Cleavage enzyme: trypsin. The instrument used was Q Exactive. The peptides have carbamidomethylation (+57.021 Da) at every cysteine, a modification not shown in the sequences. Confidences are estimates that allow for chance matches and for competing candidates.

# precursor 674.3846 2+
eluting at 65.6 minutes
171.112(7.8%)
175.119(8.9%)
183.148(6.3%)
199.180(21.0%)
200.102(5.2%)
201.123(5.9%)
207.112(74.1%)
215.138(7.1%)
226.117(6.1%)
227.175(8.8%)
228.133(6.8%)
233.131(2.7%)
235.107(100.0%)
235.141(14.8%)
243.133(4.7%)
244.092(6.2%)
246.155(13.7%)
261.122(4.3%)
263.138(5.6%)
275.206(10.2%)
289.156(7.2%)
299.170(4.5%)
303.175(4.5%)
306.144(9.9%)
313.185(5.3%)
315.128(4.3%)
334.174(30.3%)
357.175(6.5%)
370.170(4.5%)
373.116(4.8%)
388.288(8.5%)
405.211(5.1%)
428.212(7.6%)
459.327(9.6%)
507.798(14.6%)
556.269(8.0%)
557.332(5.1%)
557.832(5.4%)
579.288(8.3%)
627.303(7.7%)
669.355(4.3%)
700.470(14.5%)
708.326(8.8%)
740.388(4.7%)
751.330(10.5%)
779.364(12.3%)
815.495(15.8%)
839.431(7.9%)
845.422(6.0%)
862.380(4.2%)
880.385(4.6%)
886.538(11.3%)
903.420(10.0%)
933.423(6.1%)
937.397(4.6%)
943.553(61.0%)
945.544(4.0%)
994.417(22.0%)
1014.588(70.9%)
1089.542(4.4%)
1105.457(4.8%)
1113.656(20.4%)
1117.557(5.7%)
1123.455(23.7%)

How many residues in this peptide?
Number of residues: 13.

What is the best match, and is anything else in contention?
AYVAGADLQALKK (0.99)

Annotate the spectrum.
internal VA	171.112
internal QA	200.102
a2	207.112
internal VAG	228.133
b2	235.107
internal YV-CO	235.141
internal GAD	244.092
internal YV	263.138
y2	275.206
internal VAGA	299.170
internal LQA	313.185
internal AGAD	315.128
b3	334.174
internal DLQ	357.175
y3	388.288
b4	405.211
internal ADLQ	428.212
y4	459.327
y10^2	507.798
y11^2	557.332
y11^2 isotope	557.832
y6	700.470
y7	815.495
y8	886.538
y9	943.553
y10	1014.588
y11	1113.656

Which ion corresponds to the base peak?
The annotation at m/z 235.107 is b2, which stands for the first 2 residues (AY), charge 1+.

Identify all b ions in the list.
b2, b3 and b4.

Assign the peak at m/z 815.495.
m/z 815.495 is due to y7, that is, the last 7 residues (DLQALKK), charge 1+.

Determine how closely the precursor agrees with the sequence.
The calculated value is m/z 674.3852, and the resulting error is -0.9 ppm.